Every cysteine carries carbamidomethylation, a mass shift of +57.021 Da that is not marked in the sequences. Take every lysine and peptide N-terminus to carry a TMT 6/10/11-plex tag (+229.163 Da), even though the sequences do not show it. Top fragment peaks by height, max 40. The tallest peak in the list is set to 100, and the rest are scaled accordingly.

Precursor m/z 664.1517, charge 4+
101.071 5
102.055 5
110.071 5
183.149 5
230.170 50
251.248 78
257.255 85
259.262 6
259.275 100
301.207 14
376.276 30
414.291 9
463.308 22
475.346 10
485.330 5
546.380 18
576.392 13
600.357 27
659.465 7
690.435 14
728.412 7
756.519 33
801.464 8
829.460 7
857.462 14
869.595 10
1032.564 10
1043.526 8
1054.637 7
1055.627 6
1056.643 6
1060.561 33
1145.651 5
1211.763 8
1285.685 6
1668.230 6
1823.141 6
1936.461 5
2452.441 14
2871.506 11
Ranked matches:
1. AIADQEIKDGERLPLAVK (0.99)
Modifications: only the fixed ones | Molecular formula: C110[13C]12H208N27[15N]3O34 | Bond coverage: 13 of 17 | From protein: Beta'-coat protein (MGAL_10B047961, A0A8B6CNW7) | Position in protein: 329-346 | Species: Mytilus galloprovincialis | Order not shown by the fragments: I7-D9, G10-R12
Assignments: 101.071 is imm. Q; 102.055 is imm. E; 230.170 is whole tag; 301.207 is b1; 376.276 is y1; 414.291 is b2; 475.346 is y2; 485.330 is b3; 546.380 is y3; 600.357 is b4; 659.465 is y4; 728.412 is b5; 756.519 is y5; 829.460 is a6; 857.462 is b6; 869.595 is y6; 1211.763 is y9

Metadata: The analysed material came from Mytilus galloprovincialis. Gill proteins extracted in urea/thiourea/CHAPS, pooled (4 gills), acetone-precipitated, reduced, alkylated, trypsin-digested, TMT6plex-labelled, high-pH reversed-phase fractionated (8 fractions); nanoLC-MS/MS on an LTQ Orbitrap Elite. Experimental condition: run type: fraction series; material: gills; mixed conditions: control, solvent control (acetone) and TDCPP 10 µg/L at 7 and 28 days; extract: high pH reversed-phase peptide fraction; fraction: fraction 5. The digesting enzyme was trypsin. Instrument | LTQ Orbitrap Elite.